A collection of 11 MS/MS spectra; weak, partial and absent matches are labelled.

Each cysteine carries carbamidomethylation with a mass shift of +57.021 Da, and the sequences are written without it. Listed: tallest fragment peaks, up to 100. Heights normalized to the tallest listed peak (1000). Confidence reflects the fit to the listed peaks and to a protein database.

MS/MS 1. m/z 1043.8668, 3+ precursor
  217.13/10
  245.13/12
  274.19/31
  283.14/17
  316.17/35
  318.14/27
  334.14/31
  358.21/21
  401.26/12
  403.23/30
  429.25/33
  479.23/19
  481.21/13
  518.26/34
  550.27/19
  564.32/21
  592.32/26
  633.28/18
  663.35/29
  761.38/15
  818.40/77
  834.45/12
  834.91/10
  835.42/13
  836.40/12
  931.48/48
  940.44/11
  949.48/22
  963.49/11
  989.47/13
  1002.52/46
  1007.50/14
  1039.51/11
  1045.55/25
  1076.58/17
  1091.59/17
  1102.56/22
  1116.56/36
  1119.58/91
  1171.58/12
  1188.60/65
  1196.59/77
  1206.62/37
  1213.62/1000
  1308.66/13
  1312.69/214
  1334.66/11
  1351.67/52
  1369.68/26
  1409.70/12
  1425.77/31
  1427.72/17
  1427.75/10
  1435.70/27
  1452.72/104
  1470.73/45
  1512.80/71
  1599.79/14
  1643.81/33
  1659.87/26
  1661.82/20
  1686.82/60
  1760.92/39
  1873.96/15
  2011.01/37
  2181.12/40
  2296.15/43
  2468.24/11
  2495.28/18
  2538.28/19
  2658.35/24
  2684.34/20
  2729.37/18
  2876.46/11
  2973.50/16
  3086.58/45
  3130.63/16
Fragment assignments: 274.19 = y2, 403.23 = y3, 518.26 = y4, 633.28 = y5, 761.38 = y6, 818.40 = y7, 931.48 = y8, 1002.52 = y9, 1116.56 = y10, 1213.62 = y11, 1312.69 = y12, 1425.77 = y13, 1512.80 = y14, 1659.87 = y15, 1760.92 = y16, 2011.01 = y18, 2181.12 = y20, 2296.15 = y21, 2538.28 = y23, 358.21 = b3, 429.25 = b4, 592.32 = b5, 663.35 = b6, 834.45 = b7, 949.48 = b8, 1119.58 = b10, 1206.62 = b11, 1369.68 = b12, 1470.73 = b13, 550.27 = y10-NH3 2+, 1196.59 = y11-NH3, 2684.34 = y24-NH3, 989.47 = b9-NH3, 1102.56 = b10-NH3, 1188.60 = b11-H2O, 1351.67 = b12-H2O, 1452.72 = b13-H2O, 1599.79 = b14-H2O, 1686.82 = b15-H2O, 401.26 = a4, 564.32 = a5, 1091.59 = a10, 217.13 = internal PF-CO, 245.13 = internal PF, 283.14 = internal PNA, 316.17 = internal PFA, 479.23 = internal PFAY
Leading candidate: LPFAYAK[Carbamyl]DGISYTFSIVPNALGKDDEVR 0.80; anything else 0.20

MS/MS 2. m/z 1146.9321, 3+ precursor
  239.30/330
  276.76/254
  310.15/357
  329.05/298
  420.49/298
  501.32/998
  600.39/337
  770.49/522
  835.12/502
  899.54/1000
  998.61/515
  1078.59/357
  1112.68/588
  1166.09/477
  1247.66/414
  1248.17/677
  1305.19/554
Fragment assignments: 501.32 = y4, 600.39 = y5, 770.49 = y7, 899.54 = y8, 998.61 = y9, 1247.66 = y23 2+
Leading candidate: DVLMEEIIANYHANAQDAEVVLVEGLVPTRK isolated at M+2 0.60; anything else 0.40

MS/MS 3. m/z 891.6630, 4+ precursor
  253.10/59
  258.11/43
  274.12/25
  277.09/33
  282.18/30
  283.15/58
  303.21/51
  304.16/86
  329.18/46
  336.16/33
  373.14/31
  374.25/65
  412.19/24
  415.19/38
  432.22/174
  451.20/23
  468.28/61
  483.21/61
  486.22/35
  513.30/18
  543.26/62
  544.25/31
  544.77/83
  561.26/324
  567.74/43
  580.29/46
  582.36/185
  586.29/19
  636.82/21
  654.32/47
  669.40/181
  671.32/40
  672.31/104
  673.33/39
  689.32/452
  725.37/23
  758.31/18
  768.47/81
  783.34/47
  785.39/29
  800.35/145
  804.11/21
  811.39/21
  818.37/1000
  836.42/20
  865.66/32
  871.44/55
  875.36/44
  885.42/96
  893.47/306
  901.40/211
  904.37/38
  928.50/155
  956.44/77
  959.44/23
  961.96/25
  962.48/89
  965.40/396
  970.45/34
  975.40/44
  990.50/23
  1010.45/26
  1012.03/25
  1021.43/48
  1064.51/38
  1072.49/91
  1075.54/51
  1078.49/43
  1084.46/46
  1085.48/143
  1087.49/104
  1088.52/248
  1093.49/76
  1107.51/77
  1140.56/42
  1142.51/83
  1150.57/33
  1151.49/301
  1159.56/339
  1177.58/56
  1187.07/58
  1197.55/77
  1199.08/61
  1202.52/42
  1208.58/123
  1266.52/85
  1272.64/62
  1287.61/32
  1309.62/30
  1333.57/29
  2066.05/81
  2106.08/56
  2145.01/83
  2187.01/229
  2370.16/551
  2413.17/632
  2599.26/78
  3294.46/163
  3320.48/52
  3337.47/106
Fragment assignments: 304.16 = y2, 432.22 = y3, 561.26 = y4, 689.32 = y5, 818.37 = y6, 965.40 = y7, 483.21 = y7 2+, 1151.49 = y8, 1266.52 = y9, 975.40 = y16 2+, 783.34 = y20 3+, 3337.47 = y28, 374.25 = b3, 962.48 = b17 2+, 2066.05 = b19, 2413.17 = b22, 2599.26 = b23, 1087.49 = b28 3+, 415.19 = y3-NH3, 543.26 = y4-H2O, 671.32 = y5-H2O, 336.16 = y5-H2O 2+, 800.35 = y6-H2O, 901.40 = y7-CH4SO, 451.20 = y7-CH4SO 2+, 3320.48 = y28-NH3, 1075.54 = b20-NH3 2+, 1140.56 = b21-H2O 2+, 258.11 = internal EQ, 277.09 = internal M[Oxidation]E, 412.19 = internal FYT
Leading candidate: ILFYTGVNHK[Carbamyl]IGEVHDGAATMDWM[Oxidation]EQEQER 0.40; anything else 0.60

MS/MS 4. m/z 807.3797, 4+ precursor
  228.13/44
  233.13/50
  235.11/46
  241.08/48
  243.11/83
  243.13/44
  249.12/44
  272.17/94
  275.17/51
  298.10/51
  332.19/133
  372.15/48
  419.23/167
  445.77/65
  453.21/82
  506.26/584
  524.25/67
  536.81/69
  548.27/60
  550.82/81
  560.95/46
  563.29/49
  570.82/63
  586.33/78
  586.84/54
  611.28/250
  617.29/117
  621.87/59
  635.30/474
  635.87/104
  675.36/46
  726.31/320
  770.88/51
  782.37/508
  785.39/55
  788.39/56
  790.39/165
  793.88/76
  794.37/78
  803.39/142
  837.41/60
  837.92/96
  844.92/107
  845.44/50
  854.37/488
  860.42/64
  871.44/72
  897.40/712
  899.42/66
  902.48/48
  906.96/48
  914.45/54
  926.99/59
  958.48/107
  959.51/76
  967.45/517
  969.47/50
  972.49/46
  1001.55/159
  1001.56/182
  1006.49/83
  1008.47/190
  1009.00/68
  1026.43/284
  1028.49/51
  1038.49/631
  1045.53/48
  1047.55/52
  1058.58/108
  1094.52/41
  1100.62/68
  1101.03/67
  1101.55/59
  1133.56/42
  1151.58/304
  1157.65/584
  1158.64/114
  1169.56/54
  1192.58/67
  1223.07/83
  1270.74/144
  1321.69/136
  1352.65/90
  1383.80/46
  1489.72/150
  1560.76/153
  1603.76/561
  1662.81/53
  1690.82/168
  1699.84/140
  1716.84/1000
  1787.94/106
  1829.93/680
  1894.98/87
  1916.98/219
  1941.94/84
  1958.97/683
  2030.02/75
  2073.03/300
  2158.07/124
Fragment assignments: 275.17 = y3, 332.19 = y4, 419.23 = y5, 506.26 = y6, 635.30 = y7, 782.37 = y8, 897.40 = y9, 1026.43 = y10, 794.37 = y22 3+, 959.51 = b7, 1352.65 = b10, 1489.72 = b11, 1603.76 = b12, 1716.84 = b13, 1829.93 = b14, 1958.97 = b15, 2073.03 = b17, 1101.03 = b18 2+, 1223.07 = b20 2+, 1008.47 = b26 3+, 617.29 = y7-H2O, 793.88 = b12-NH3 2+, 1699.84 = b13-NH3, 906.96 = b14-NH3 2+, 1894.98 = b15-CH4SO, 1941.94 = b15-NH3, 1028.49 = b17-NH3 2+, 228.13 = internal NL, 243.11 = internal GGQ, 243.13 = internal LE, 372.15 = internal EGGQ
Leading candidate: M[Oxidation]RLEK[Carbamyl]EIETYHNLLEGGQEDFESSGAGK 0.80; anything else 0.20

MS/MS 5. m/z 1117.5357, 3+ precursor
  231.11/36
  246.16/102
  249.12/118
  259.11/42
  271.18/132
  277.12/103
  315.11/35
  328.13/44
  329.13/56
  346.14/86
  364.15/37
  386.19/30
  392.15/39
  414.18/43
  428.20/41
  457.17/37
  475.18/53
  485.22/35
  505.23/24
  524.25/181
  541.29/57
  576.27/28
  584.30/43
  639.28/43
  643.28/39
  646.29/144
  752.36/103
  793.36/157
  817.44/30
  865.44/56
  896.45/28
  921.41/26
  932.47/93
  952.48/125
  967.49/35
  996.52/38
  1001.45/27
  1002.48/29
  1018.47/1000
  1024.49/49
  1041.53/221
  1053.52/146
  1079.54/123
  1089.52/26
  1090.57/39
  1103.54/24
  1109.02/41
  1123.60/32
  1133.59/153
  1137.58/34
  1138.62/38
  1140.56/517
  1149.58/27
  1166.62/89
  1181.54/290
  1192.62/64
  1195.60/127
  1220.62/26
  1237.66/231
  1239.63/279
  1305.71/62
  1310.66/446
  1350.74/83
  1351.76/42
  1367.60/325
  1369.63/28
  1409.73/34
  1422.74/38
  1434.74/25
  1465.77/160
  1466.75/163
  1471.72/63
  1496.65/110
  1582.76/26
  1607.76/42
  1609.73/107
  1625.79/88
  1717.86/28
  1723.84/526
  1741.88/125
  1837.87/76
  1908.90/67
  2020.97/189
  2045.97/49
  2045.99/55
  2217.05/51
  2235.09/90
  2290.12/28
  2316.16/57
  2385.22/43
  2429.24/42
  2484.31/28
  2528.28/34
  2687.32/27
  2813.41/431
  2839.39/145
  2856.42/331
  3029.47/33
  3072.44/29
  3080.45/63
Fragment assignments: 246.16 = y2, 646.29 = y6, 793.36 = y7, 921.41 = y8, 1018.47 = y9, 1181.54 = y10, 1367.60 = y12, 1496.65 = y13, 1609.73 = y14, 3080.45 = y27, 271.18 = b2, 996.52 = b8, 1053.52 = b9, 1166.62 = b10, 1237.66 = b11, 1350.74 = b12, 1465.77 = b13, 1741.88 = b15, 1001.45 = y9-NH3, 1220.62 = b11-NH3, 2687.32 = b23-H2O, 1138.62 = a10, 392.15 = internal DFE, 505.23 = internal IDFE
Leading candidate: VK[Carbamyl]PIRDEDGLAIDFEIEGEYPQFGNNDAR 0.90

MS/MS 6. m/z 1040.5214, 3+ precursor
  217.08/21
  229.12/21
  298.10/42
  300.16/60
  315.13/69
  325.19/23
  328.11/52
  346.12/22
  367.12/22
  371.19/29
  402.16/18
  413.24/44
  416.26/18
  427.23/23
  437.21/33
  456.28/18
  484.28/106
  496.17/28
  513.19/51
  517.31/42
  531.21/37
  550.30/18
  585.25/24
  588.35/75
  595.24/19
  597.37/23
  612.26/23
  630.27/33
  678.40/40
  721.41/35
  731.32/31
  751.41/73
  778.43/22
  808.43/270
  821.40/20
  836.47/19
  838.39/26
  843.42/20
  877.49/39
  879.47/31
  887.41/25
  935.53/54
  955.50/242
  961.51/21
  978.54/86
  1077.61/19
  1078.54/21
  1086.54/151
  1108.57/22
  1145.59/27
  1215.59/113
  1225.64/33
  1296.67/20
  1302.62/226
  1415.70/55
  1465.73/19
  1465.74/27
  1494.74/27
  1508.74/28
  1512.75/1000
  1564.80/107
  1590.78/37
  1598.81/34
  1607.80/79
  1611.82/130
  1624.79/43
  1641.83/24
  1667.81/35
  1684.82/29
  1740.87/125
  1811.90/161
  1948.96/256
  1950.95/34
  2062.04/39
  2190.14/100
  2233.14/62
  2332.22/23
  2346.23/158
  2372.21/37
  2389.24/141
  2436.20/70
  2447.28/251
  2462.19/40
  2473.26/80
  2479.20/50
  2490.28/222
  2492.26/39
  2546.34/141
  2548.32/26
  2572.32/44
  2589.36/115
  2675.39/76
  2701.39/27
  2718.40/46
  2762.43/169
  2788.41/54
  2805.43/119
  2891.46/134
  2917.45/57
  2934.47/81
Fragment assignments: 416.26 = y3, 517.31 = y4, 588.35 = y5, 751.41 = y6, 808.43 = y7, 955.50 = y8, 1086.54 = y9, 1215.59 = y10, 1302.62 = y11, 1415.70 = y12, 1512.75 = y13, 1611.82 = y14, 1740.87 = y15, 1811.90 = y16, 1948.96 = y17, 2062.04 = y18, 2233.14 = y19, 2332.22 = y20, 2389.24 = y21, 2490.28 = y22, 2589.36 = y23, 2718.40 = y24, 2805.43 = y25, 2934.47 = y26, 315.13 = b3, 402.16 = b4, 531.21 = b5, 630.27 = b6, 731.32 = b7, 887.41 = b9, 1508.74 = b14, 1607.80 = b15, 1494.74 = y13-H2O, 1108.57 = y19-NH3 2+, 2372.21 = y21-NH3, 2473.26 = y22-NH3, 2572.32 = y23-NH3, 2701.39 = y24-NH3, 2788.41 = y25-NH3, 2917.45 = y26-NH3, 298.10 = b3-NH3, 513.19 = b5-H2O, 612.26 = b6-H2O, 1590.78 = b15-NH3, 217.08 = internal ES, 229.12 = internal EV, 300.16 = internal AEV, 328.11 = internal ESE-H2O, 346.12 = internal ESE, 437.21 = internal HAEV
Leading candidate: GQESEVTGVK[Carbamyl]IHAEVPLSEMFGYATQLR 0.90

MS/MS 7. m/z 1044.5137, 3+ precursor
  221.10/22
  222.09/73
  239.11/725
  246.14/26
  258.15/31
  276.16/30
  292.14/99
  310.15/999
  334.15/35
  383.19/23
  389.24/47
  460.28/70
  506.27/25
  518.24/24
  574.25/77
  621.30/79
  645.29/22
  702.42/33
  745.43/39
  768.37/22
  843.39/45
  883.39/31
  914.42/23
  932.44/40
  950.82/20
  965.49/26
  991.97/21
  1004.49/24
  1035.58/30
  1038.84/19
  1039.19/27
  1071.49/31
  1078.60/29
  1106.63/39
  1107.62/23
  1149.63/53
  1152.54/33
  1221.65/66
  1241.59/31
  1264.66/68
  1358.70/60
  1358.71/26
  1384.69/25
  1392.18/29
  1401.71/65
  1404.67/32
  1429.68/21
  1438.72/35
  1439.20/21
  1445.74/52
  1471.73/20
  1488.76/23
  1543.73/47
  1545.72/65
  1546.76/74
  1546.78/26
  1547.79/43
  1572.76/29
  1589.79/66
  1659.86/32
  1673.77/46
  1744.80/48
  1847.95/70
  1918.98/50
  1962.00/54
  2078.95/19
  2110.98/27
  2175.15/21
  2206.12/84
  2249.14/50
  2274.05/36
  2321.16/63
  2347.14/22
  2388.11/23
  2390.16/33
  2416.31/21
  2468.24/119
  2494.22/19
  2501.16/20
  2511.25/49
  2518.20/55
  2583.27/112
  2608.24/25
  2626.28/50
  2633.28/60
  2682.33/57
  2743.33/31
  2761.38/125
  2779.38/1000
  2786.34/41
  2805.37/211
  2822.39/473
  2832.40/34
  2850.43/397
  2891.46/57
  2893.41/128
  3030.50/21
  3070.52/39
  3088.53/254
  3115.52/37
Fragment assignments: 276.16 = y2, 389.24 = y3, 460.28 = y4, 745.43 = y6, 1078.60 = y9, 1149.63 = y10, 1264.66 = y11, 1401.71 = y12, 1488.76 = y13, 1589.79 = y14, 1962.00 = y18, 2249.14 = y21, 2511.25 = y23, 2626.28 = y24, 2822.39 = y26, 2893.41 = y27, 3030.50 = y28, 239.11 = b2, 310.15 = b3, 506.27 = b5, 621.30 = b6, 768.37 = b7, 883.39 = b8, 1071.49 = b10, 1241.59 = b12, 1429.68 = b14, 991.97 = b19 2+, 2110.98 = b21, 2274.05 = b22, 2501.16 = b24, 2743.33 = b26, 258.15 = y2-H2O, 1384.69 = y12-NH3, 1471.73 = y13-NH3, 1572.76 = y14-NH3, 2347.14 = y22-NH3, 2494.22 = y23-NH3, 2608.24 = y24-H2O, 2805.37 = y26-NH3, 1438.72 = y27-NH3 2+, 221.10 = b2-H2O, 292.14 = b3-H2O, 1152.54 = b11-H2O, 1038.84 = precursor-NH3 3+, 383.19 = internal APVD, 574.25 = internal PVDFD
Leading candidate: THAPVDFDTSVASTITSHDAGYINK[Carbamyl]ALEK 0.70; anything else 0.30

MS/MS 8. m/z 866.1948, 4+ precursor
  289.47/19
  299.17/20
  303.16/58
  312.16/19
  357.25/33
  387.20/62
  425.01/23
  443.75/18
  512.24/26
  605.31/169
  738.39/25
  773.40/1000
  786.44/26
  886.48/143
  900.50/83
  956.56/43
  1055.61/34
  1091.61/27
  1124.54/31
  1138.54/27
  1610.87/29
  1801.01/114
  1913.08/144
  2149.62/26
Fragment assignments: 605.31 = y5, 303.16 = y5 2+, 773.40 = y7, 387.20 = y7 2+, 886.48 = y8, 443.75 = y8 2+, 299.17 = internal QVA
Leading candidate: GTTQVFEAYSAFIGHPQQVALDTLLPAPEFGR isolated at M+1 0.60; anything else 0.40

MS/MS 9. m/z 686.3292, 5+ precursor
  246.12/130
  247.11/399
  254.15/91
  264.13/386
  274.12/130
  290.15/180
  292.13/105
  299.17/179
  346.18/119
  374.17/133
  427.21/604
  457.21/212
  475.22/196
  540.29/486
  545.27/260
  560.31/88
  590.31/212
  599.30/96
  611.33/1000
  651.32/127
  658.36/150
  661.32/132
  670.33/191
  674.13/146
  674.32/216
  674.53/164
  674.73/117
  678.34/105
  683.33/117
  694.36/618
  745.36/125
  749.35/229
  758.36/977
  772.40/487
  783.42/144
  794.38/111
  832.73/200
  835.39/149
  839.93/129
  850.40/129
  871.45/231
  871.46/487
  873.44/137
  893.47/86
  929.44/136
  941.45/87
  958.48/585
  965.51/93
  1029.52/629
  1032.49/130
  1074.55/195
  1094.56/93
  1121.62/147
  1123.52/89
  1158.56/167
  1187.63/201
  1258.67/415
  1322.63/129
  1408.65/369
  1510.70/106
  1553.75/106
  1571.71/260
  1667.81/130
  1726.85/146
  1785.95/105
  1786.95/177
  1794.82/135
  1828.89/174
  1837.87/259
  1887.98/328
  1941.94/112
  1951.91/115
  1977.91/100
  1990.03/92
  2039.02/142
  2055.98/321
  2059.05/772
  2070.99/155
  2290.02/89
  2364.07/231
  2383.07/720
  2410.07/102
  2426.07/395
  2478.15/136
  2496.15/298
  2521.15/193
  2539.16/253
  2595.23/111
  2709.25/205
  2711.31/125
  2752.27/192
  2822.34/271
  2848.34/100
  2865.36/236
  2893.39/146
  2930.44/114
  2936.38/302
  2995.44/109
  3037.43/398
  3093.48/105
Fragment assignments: no ion series assigned
Leading candidate: no peptide assigned

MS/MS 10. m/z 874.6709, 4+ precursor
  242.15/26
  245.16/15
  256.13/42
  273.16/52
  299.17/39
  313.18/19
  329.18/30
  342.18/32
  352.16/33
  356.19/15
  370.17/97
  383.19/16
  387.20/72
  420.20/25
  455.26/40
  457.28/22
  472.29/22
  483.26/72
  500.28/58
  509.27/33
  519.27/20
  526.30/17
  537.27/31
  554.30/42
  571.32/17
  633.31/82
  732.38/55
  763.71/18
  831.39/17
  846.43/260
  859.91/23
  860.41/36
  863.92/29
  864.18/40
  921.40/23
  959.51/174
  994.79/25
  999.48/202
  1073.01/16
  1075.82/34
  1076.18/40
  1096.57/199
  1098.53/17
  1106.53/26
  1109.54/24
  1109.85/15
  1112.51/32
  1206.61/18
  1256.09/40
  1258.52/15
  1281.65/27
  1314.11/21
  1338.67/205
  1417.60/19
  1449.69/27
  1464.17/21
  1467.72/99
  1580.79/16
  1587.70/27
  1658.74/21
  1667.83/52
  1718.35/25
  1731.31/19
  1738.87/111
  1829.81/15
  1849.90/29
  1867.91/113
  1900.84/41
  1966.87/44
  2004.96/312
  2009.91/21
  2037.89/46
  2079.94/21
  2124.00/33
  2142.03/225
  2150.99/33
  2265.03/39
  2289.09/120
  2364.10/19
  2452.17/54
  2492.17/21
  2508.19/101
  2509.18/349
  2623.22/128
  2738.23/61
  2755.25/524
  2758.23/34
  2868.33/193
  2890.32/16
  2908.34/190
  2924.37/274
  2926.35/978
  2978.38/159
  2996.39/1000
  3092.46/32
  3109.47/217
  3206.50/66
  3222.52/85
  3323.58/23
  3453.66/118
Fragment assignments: 420.20 = y3, 519.27 = y4, 633.31 = y5, 732.38 = y6, 846.43 = y7, 959.51 = y8, 1096.57 = y9, 1281.65 = y11, 1338.67 = y12, 1467.72 = y13, 1580.79 = y14, 1667.83 = y15, 1738.87 = y16, 1867.91 = y17, 2004.96 = y18, 2142.03 = y19, 2289.09 = y20, 763.71 = y20 3+, 2452.17 = y21, 2509.18 = y22, 2755.25 = y24, 2868.33 = y25, 2996.39 = y27, 999.48 = y27 3+, 3109.47 = y28, 273.16 = b2, 387.20 = b3, 500.28 = b4, 571.32 = b5, 1849.90 = y17-H2O, 2124.00 = y19-H2O, 2492.17 = y22-NH3, 2738.23 = y24-NH3, 2908.34 = y26-NH3, 2978.38 = y27-H2O, 3092.46 = y28-NH3, 3206.50 = y29-NH3, 256.13 = b2-NH3, 370.17 = b3-NH3, 483.26 = b4-NH3, 554.30 = b5-NH3, 245.16 = a2, 472.29 = a4, 242.15 = internal LAG, 299.17 = internal NLA, 329.18 = internal TNL, 356.19 = internal NLAG
Leading candidate: K[Carbamyl]TNLAGLMDGYFHHEASIEGGQHLNVNVMNR 0.55; [Carbamyl]-KTNLAGLMDGYFHHEASIEGGQHLNVNVMNR 0.30
These differ only in where the modification sits.

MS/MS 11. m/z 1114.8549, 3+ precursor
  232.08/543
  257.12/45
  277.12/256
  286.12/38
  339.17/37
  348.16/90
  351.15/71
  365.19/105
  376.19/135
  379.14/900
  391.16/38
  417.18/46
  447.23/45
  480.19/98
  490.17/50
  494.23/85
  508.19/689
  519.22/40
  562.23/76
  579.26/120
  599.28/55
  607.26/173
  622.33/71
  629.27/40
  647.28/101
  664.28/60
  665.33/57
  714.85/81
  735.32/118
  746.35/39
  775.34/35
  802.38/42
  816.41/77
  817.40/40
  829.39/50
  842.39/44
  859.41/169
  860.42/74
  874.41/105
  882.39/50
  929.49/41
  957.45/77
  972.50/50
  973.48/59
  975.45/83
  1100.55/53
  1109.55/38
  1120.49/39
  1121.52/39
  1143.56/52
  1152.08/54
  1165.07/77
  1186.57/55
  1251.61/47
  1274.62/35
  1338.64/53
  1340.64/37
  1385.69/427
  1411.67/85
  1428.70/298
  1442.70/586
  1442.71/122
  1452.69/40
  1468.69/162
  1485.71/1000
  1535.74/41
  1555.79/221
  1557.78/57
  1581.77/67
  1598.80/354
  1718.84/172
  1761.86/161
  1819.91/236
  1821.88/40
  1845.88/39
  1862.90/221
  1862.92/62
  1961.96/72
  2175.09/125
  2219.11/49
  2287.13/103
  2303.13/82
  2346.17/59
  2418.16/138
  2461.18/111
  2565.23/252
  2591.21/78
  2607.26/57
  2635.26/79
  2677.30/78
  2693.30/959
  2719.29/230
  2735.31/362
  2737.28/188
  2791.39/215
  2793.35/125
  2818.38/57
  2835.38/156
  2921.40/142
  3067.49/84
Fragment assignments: 365.19 = y3, 494.23 = y4, 665.33 = y5, 802.38 = y6, 859.41 = y7, 972.50 = y8, 1100.55 = y9, 1428.70 = y13, 714.85 = y13 2+, 1485.71 = y14, 1598.80 = y15, 1761.86 = y16, 1862.90 = y17, 1961.96 = y18, 1109.55 = y21 2+, 2346.17 = y22, 2461.18 = y23, 2835.38 = y27, 232.08 = b2, 379.14 = b3, 508.19 = b4, 607.26 = b5, 664.28 = b6, 735.32 = b7, 882.39 = b8, 348.16 = y3-NH3, 842.39 = y7-NH3, 1411.67 = y13-NH3, 1468.69 = y14-NH3, 1581.77 = y15-NH3, 1845.88 = y17-NH3, 1165.07 = y22-NH3 2+, 2591.21 = y24-NH3, 2719.29 = y26-NH3, 2818.38 = y27-NH3, 490.17 = b4-H2O, 351.15 = a3, 480.19 = a4, 579.26 = a5, 257.12 = internal QGA, 277.12 = internal FE, 376.19 = internal FEV, 391.16 = internal FDQ, 447.23 = internal AFEV
Leading candidate: CAFEVGAFDQGAQVTYLGPSGSQIGHK[Carbamyl]ESMK 0.90

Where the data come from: Sampled organism(s): Enterobacter cloacae. Proteins were proteolysed with trypsin. The mass spectrometer used for acquisition was Q Exactive Plus. Processing: isotope clusters collapsed and converted to charge 1; other peaks left as measured.